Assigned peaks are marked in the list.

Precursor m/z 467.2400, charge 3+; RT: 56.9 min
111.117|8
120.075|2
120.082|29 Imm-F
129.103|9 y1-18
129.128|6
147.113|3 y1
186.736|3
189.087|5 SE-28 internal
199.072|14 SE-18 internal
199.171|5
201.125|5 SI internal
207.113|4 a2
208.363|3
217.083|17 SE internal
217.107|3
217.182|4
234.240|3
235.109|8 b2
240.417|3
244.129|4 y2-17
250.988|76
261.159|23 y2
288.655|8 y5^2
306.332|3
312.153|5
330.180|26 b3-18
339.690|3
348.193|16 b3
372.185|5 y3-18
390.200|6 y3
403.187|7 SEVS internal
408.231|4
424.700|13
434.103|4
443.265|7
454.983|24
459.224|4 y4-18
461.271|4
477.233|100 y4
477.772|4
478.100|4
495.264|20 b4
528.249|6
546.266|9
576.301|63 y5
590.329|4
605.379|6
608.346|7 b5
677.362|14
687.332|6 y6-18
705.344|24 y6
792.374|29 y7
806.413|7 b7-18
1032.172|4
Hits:
#1 FSIFLSEVSENK: 0.90
Formula: C64H98N14O21; Precursor error: -3.5 ppm; Matched intensity: 66%; Backbone bonds with an ion: 10 of 11; Source protein: Volume-regulated anion channel subunit LRRC8B (LRRC8B, Q6P9F7); Residues: 384-395

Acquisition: The sample comes from Homo sapiens. Protease used: trypsin. The experiment used HCD for fragmentation.